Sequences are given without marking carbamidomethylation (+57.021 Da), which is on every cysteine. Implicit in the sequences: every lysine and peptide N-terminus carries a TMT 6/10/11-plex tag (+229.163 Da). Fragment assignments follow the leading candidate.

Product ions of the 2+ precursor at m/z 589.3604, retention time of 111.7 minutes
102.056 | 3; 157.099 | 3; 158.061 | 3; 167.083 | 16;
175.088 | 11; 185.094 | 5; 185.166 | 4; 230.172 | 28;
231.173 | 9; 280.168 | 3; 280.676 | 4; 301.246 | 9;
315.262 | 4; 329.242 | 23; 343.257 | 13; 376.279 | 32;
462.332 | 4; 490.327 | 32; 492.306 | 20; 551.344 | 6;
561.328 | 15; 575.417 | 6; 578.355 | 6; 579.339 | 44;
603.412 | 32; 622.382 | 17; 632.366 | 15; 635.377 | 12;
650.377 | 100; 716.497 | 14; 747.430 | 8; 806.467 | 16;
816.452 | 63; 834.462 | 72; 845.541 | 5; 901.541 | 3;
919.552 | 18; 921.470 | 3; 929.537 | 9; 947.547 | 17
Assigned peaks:
157.099 PS-CO internal
167.083 PS-H2O internal
185.094 PS internal
230.172 tag ion
231.173 y2
301.246 a1
329.242 b1
492.306 b2
551.344 a3
561.328 b3-H2O
579.339 b3
622.382 a4
632.366 b4-H2O
650.377 b4
747.430 b5
806.467 a6
816.452 b6-H2O
834.462 b6
919.552 a7
929.537 b7-H2O
947.547 b7
Best hit: VYSAPSLVL, very strong
Elemental formula: C53[13C]4H93N10[15N]O15 | Explained intensity: 73% | From protein: Ferritin (Dhaf_2260, B8FST0) | Protein's organism: Desulfitobacterium hafniense | Stretches of unproven order: V8-L9

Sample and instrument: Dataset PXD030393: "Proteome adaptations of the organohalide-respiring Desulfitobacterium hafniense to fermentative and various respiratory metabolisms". organism=Desulfitobacterium hafniense DCB-2. Sample conditions: strain: DCB-2; material: cells; extract: OFF-Gel peptide fraction; fraction: 02. Protein digestion was performed with trypsin. Fragmentation by HCD; spectra measured on Orbitrap Fusion Lumos.